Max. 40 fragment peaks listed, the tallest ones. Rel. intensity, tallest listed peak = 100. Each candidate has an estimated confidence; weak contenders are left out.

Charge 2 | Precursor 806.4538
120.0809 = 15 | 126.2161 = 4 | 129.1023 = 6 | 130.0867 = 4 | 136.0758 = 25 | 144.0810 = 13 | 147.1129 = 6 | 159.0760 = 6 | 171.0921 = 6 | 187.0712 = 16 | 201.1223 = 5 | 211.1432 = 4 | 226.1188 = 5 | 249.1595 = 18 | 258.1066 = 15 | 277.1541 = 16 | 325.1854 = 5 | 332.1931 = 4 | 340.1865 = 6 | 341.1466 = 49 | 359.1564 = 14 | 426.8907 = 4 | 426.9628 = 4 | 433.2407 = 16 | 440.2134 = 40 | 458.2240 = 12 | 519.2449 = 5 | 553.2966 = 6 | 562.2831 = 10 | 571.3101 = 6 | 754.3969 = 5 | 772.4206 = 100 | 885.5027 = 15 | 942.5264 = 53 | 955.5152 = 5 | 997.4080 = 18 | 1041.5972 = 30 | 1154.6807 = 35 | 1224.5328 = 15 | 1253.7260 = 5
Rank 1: DAATVLVGIPLETGQK - almost certain
Chemical formula: C71H122N18O24
Calculated mass: 1610.8879 Da
Error: +3.2 ppm
Matched intensity: 73%
Backbone bonds with an ion: 12 of 15
From protein: COP9 signalosome complex subunit 4 (CSN4, Q9V345)
Position in protein: 129-144
Taxon: Drosophila melanogaster
Fragment assignments:
* 129.1023 = y1-H2O
* 130.0867 = y1-NH3
* 147.1129 = y1
* 159.0760 = a2
* 187.0712 = b2
* 201.1223 = TV internal
* 211.1432 = IP internal
* 258.1066 = b3
* 332.1931 = y3
* 340.1865 = PLE internal
* 341.1466 = b4-H2O
* 359.1564 = b4
* 433.2407 = y4
* 440.2134 = b5-H2O
* 458.2240 = b5
* 553.2966 = b6-H2O
* 562.2831 = y5
* 571.3101 = b6
* 772.4206 = y7
* 885.5027 = y8
* 942.5264 = y9
* 1041.5972 = y10
* 1154.6807 = y11

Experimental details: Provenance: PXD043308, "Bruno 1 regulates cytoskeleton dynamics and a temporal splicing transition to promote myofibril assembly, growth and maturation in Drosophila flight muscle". Source organism: Drosophila melanogaster. Recorded for this sample: material: flight muscle. Digestion was done with trypsin. Tandem mass spectra were obtained on Q Exactive HF by means of HCD fragmentation.